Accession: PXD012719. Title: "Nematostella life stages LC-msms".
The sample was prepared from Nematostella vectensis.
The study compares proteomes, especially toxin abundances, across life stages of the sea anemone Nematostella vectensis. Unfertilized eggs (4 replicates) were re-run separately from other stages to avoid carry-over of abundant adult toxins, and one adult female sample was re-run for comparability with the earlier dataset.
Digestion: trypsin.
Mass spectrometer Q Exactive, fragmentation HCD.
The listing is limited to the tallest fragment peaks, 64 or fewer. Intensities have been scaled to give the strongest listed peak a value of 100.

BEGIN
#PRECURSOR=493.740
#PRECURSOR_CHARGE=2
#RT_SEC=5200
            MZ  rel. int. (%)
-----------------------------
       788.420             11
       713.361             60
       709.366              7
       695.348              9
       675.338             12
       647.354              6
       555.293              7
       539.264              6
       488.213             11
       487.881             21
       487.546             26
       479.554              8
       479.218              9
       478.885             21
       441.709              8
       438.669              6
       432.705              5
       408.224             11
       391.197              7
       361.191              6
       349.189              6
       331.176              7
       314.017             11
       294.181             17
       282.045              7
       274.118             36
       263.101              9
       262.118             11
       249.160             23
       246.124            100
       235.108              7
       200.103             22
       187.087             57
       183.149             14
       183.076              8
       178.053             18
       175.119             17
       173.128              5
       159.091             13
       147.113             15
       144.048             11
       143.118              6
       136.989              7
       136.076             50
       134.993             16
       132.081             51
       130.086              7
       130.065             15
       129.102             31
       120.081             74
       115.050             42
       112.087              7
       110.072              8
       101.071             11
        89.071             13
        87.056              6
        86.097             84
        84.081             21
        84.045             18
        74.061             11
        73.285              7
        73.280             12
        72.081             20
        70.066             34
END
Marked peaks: 147.113 y1, 294.181 y2, 408.224 y3, 555.293 y4, 713.361 y6, 274.118 b2, 129.102 y1-18, 130.086 y1-17, 391.197 y3-17, 695.348 y6-18, 441.709 y7-17^2, 246.124 a2, 74.061 immonium T, 84.081 immonium K-17, 87.056 immonium N, 120.081 immonium F, 159.091 immonium W
Leading candidate: SWGTFNFK, probability 99%
Modified residues: none | Calculated monoisotopic mass: 985.4658 Da | Share of listed intensity explained: 35% | Bonds covered: 5 of 7 | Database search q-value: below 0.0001 | Protein match: JmjC domain-containing protein (NEMVEDRAFT_v1g245101, A7SGD8) | Protein positions: 103-110 | Protein's organism: Nematostella vectensis | Observed mass: 985.465 Da | Residues the ladder does not order: S1-W2, G3-T4